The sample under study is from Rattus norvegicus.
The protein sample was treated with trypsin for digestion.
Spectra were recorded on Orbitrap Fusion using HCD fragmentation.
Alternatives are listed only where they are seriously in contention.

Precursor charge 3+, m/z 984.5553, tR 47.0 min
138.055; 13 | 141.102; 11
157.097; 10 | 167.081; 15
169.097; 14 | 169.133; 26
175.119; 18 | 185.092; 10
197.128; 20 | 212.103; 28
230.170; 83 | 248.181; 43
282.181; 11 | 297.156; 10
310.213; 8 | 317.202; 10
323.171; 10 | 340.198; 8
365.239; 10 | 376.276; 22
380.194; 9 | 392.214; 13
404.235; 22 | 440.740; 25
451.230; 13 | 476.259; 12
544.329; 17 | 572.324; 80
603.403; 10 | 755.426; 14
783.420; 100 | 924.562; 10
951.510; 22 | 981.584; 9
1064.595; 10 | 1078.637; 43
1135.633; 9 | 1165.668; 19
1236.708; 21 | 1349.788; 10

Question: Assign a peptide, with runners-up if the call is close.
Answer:
#1 (tmt)-SSPAPNPALASPSPVLASPGPAQLQLVR: 99%

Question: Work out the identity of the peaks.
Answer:
141.102,internal-PA-28
157.097,internal-SP-28
167.081,internal-SP-18
169.097,internal-PA
169.133,internal-PV-28
175.119,y1
185.092,internal-SP
197.128,internal-PV
212.103,internal-PN
230.170,cleaved tag
282.181,internal-PAL
297.156,internal-PAQ
310.213,internal-PVL
317.202,b1
323.171,internal-PGPA
380.194,internal-PAPN
404.235,b2
451.230,internal-PGPAQ
544.329,a4
572.324,b4
755.426,a6
783.420,b6
924.562,y8
951.510,b8
981.584,y9
1064.595,b9
1078.637,y10
1135.633,b10
1165.668,y11
1236.708,y12
1349.788,y13

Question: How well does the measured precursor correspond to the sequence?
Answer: The m/z should be 984.5554 in theory, so the error is -0.1 ppm.

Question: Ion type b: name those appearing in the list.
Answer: b1, b2, b4, b6, b8, b9 and b10.

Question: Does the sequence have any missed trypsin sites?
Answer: Zero missed sites.

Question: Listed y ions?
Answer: y1, y8, y9, y10, y11, y12 and y13.